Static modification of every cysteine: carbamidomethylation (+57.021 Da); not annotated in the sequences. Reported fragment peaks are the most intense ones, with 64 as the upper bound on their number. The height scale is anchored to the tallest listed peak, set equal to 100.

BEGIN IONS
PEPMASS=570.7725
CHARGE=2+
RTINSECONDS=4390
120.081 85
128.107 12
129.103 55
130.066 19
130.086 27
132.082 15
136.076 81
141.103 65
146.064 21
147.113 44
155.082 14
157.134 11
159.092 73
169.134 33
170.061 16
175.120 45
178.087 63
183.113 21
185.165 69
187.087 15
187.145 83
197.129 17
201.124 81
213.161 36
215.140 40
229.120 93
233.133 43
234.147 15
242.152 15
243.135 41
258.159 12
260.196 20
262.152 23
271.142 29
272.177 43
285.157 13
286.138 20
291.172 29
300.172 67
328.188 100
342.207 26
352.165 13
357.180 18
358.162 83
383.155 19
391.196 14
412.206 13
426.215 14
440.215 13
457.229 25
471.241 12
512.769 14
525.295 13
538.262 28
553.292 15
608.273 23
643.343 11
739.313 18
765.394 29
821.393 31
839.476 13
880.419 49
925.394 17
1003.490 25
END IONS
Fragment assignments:
y1 +R 175.120
y2 +S 262.152
y3 +E 391.196
y4 +F 538.262
y6 +NL 765.394
y7 +D 880.419
b2-64 197.129
a2 233.133
F immonium 120.081
Peptide candidates:
1. M[Oxidation]LDNLFESR, probability 90%
PTMs: oxidation on M1; Calculated monoisotopic mass: 1139.5281 Da; Intensity explained: 16%; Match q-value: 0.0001; Source protein: Antennal esterase (100462952, D9ILE0); Position in protein: 499-507; Taxon: Bombyx mori; Residues the ladder does not order: M1-L2, N4-L5

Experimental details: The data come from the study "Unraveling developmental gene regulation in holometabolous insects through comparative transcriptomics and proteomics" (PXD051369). Species of origin: Bombyx mori. Sample conditions: material: whole animal; time: pupa, day 3 post-pupation; stage: pupa. The digestion used trypsin. How were the spectra acquired? On Orbitrap Exploris 480, using HCD.